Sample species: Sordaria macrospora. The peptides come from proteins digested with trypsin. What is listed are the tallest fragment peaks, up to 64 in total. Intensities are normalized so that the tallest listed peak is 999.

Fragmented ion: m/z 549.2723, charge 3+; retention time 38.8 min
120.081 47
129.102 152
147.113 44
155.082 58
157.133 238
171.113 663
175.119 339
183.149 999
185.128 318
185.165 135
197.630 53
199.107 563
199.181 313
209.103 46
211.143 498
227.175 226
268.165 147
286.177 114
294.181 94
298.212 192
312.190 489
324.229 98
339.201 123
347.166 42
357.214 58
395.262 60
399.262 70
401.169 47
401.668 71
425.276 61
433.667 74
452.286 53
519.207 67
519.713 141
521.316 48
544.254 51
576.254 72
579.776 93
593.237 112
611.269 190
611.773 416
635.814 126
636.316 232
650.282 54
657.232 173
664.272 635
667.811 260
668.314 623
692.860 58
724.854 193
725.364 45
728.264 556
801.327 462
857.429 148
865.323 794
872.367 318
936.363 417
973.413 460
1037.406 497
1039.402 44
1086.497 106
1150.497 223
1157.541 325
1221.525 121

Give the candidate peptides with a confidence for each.
TPIIALTAHAM[+31.9898]M[+15.9949]GDR 90%

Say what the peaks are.
171.113	a2
175.119	y1
199.107	b2
268.165	int. ALT-H2O
286.177	int. ALT
294.181	b3-H2O
298.212	int. IIA
312.190	b3
324.229	int. PII
347.166	y3
357.214	int. ALTA
395.262	int. PIIA
399.262	int. IALT
425.276	b4
519.207	y9++
611.269	y11++
635.814	y12-CH4SO++
657.232	y5
664.272	y6-CH4SO
667.811	y12++
728.264	y6
801.327	y7-CH4SO
865.323	y7
872.367	y8-CH4SO
936.363	y8
973.413	y9-CH4SO
1037.406	y9
1086.497	y10-CH4SO
1150.497	y10
1221.525	y11

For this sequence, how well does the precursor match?
From the calculated m/z, 549.2727, an error of -0.8 ppm follows.